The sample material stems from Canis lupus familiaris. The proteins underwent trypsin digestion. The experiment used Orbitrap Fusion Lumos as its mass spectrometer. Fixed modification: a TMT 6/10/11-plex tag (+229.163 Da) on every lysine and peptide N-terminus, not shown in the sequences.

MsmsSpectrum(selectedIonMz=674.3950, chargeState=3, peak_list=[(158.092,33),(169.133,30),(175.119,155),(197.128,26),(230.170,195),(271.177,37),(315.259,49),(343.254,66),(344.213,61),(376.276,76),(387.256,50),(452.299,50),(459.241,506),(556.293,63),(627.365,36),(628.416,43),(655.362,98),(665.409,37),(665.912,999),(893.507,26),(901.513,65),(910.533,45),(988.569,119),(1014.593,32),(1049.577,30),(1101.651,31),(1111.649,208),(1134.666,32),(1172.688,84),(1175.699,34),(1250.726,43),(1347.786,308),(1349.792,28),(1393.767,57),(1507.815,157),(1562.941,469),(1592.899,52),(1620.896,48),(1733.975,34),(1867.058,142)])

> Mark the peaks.
459.241,b2
1562.941,y14
1111.649,y10
230.170,cleaved tag
1507.815,b12
175.119,y1
655.362,b4
901.513,y8
556.293,b3
344.213,b1
1393.767,b11
1592.899,a13
452.299,PVVR internal
1620.896,b13
910.533,b6
1250.726,y11-NH3
628.416,y5
271.177,y2-NH3
627.365,a4
1733.975,b14
158.092,y1-NH3
1014.593,y9
169.133,PV-CO internal
1349.792,y12-NH3
893.507,b6-NH3
197.128,PV internal

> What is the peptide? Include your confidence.
NDPVVRPLGSENLLLR (secure, 99%)

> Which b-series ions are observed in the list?
b1, b2, b3, b4, b6, b11, b12, b13 and b14.

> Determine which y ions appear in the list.
y1, y5, y8, y9, y10 and y14.

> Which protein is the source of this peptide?
Phospholipid-transporting ATPase (A0A8C0QR22), residues 237 to 252; it is shared, with other genes numbering 5.

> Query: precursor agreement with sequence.
Calculation gives m/z 674.3950, hence an error of 0.0 ppm.